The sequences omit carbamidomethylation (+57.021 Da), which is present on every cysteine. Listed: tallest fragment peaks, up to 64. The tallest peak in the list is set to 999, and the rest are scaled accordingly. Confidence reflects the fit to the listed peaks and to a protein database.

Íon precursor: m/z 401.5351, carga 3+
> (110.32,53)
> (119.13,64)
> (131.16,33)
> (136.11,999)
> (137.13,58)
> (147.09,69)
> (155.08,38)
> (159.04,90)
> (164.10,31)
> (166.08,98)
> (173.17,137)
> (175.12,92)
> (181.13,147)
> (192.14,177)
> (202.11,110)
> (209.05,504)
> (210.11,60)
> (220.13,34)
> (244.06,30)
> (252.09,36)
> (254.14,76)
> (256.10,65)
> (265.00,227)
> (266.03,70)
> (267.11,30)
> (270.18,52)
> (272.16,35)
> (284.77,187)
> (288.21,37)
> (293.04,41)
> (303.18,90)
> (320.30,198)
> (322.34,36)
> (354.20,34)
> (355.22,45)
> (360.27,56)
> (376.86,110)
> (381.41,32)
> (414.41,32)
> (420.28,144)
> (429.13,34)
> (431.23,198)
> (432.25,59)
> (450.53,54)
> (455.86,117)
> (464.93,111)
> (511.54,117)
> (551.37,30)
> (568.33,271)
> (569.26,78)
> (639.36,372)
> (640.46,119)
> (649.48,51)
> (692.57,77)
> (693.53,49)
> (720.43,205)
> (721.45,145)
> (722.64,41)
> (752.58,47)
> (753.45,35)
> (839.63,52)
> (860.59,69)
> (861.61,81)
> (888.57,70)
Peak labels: 175.12 (y1 +R), 303.18 (y2 +Q), 431.23 (y3 +Q), 568.33 (y4 +H), 284.77 (y4 2+), 639.36 (y5 +A), 320.30 (y5 2+), 376.86 (y6 2+ +I), 420.28 (y7 2+ +S), 455.86 (y8 2+ +A), 293.04 (b2 +YE), 136.11 (Imm-Y), 432.25 (y3 isotope), 569.26 (y4 isotope), 640.46 (y5 isotope)
Possible sequences:
1. YEASIAHQQR (prob. 0.99)
Modifications: none
Monoisotopic mass: 1201.5840 Da
Error: -0.4 ppm
Bonds covered: 8 of 9
From protein: Uncharacterized protein (KEC54_03010, A0A2N9AYG2)
Protein positions: 36-45
Taxon: Methylorubrum extorquens

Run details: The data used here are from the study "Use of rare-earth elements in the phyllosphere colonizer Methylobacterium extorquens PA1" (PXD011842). Biological source: Methylorubrum extorquens PA1. Experimental condition: strain: PA1; material: bacterial cells; setting: in planta (Arabidopsis thaliana phyllosphere). Proteins were subjected to digestion with trypsin. The fragmentation method was HCD, and the measurements were made on Orbitrap Fusion. Fragment masses are of low resolution, good to about 0.5 m/z.